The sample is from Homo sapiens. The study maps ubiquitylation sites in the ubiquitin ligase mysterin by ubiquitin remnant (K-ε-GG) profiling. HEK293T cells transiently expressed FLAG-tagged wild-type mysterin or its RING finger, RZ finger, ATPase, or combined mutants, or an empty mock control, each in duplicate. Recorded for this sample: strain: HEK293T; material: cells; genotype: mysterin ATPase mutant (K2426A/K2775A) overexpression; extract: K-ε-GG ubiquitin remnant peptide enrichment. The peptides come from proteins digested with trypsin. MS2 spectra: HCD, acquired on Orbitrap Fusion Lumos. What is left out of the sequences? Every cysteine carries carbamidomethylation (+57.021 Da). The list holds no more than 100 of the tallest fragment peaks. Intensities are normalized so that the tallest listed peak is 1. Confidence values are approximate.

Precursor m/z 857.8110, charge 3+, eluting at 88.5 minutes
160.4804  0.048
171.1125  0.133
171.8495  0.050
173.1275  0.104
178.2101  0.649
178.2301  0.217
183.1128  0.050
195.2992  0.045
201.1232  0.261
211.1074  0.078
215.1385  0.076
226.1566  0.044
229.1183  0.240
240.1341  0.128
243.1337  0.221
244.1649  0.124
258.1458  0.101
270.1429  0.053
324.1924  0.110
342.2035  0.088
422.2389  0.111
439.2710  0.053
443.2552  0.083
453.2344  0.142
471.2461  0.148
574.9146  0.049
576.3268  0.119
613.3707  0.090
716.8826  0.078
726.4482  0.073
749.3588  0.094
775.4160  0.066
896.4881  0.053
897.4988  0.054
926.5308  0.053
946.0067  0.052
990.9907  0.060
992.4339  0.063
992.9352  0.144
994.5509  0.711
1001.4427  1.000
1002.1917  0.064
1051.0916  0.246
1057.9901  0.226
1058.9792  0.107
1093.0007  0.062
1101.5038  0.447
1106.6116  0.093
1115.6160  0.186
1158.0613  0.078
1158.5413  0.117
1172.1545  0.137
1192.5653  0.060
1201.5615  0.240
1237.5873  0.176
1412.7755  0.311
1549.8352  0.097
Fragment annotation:
ion	m/z
a2	201.1232
b2-H2O	211.1074
y2-H2O	226.1566
b2	229.1183
y2	244.1649
b3-H2O	324.1924
b3	342.2035
y4	443.2552
b4-H2O	453.2344
b4	471.2461
int PVK[GG]H	576.3268
y6	613.3707
y7	726.4482
y14++	775.4160
y15++	896.4881
y9	926.5308
y17++	994.5509
y18++	1051.0916
y19-H2O++	1106.6116
y19++	1115.6160
y20++	1172.1545
y13	1412.7755
y14	1549.8352
ID: EVIELPVK[GG]HPELFEALGIAQPK (confident)
Mods: a diglycine remnant of ubiquitin on K8
Formula: C119H191N29O34
Cleavages seen: 12 of 21
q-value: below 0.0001
From protein: 26S proteasome regulatory subunit 8 (PSMC5, P62195)
Residues: 163-184
Observed mass: 2570.411 Da